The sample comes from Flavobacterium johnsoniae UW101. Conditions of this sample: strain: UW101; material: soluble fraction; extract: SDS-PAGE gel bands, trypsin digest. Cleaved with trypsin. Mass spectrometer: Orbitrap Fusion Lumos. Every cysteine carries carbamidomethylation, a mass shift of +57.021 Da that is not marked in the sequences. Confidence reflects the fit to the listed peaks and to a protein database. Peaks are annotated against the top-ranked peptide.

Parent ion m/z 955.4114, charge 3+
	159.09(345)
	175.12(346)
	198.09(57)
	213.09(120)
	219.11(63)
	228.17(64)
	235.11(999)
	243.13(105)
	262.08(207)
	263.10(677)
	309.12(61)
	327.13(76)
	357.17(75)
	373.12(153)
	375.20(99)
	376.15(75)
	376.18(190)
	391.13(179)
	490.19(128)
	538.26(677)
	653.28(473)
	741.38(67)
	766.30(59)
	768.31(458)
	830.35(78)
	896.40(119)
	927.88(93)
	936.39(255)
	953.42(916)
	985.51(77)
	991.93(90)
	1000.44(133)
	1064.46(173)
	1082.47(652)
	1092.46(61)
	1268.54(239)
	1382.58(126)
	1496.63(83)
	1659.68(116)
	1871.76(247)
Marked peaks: 175.12 [y1] | 375.20 [y3] | 538.26 [y4] | 653.28 [y5] | 768.31 [y6] | 896.40 [y7] | 953.42 [y8] | 1082.47 [y9] | 1268.54 [y10] | 1382.58 [y11] | 1496.63 [y12] | 1659.68 [y13] | 830.35 [y13 2+] | 1871.76 [y15] | 936.39 [y15 2+] | 1000.44 [y16 2+] | 263.10 [b2] | 376.18 [b3] | 766.30 [b6] | 376.15 [y6-NH3 2+] | 1064.46 [y9-H2O] | 927.88 [y15-NH3 2+] | 991.93 [y16-NH3 2+] | 235.11 [a2] | 213.09 [int PD] | 228.17 [int VK] | 243.13 [int IE] | 262.08 [int NM(+15.99)] | 357.17 [int IEN] | 373.12 [int ENM(+15.99)-H2O] | 391.13 [int ENM(+15.99)] | 490.19 [int ENM(+15.99)V] | 159.09 [W immonium]
Hits: {"DFIENM(+15.99)VKPDYNNWEGKDDYAER": "confident, 99%"}
Chemical formula: C125H178N32O44S; Cleavages seen: 17 of 22; Stretches of unproven order: D1-F2, E4-M6, P9-D10, A21-E22